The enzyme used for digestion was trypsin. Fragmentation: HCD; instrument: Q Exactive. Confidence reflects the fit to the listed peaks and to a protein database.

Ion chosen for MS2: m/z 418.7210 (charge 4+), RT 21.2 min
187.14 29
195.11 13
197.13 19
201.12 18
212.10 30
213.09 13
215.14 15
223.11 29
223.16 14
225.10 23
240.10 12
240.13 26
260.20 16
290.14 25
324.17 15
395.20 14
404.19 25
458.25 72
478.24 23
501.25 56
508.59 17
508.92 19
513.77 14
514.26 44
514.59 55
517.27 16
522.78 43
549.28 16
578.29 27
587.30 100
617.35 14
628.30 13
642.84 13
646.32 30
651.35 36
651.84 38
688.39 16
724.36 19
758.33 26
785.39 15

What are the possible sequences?
LQEKEELRELNDR
Confidence in the match: very high, 99%
Also possible: none found

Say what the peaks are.
y9(2+) at 587.30, y7(2+) at 458.25, y8-NH3(2+) at 514.26, y8(2+) at 522.78, y10(2+) M+1 at 651.84, y10(2+) at 651.35, y5 at 646.32, y9-H2O(2+) at 578.29, y3 at 404.19, y2 at 290.14, y4 at 517.27, y6-NH3 at 785.39, y8-H2O(2+) at 513.77, y5-H2O at 628.30, y10-NH3(2+) at 642.84

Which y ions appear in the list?
y2, y3, y4, y5, y7, y8, y9 and y10.

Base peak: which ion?
The ion y9(2+) gives the peak at m/z 587.30; it corresponds to the last 9 residues (EELRELNDR), charge 2+.

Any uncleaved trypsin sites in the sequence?
The chain stayed uncut after K4 and R8, which makes 2.